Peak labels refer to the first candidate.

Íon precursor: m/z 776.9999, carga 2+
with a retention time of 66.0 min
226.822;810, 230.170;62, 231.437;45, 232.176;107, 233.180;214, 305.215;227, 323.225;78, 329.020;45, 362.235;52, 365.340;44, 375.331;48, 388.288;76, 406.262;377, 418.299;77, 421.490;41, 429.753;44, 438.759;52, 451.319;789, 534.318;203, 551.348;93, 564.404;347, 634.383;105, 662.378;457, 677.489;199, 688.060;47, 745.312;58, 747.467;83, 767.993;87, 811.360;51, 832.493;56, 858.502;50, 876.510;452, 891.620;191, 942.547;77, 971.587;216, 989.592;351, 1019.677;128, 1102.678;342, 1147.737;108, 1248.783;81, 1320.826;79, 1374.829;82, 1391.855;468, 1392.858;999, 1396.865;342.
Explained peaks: tag ion 305.22; b1 406.26; y1 451.32; b2 534.32; y2 564.40; a3 634.38; b3 662.38; y3 677.49; parent-H2O++ 767.99; b5-H2O 858.50; b5 876.51; y5 891.62; b6-H2O 971.59; b6 989.59; y6 1019.68; b7 1102.68; y7 1147.74
Sequence: [+304.2071]-TQQITLIK[+304.2071], very high
Mods: a TMTpro tag on the N-terminus and a TMTpro tag on K8; Mass error: +0.5 ppm; Share of listed intensity explained: 52%; Backbone bonds with an ion: 6 of 7; Order not shown by the fragments: I4-T5

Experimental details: Proteins were cut into peptides with trypsin. Measurements were performed with Orbitrap Fusion Lumos as the instrument.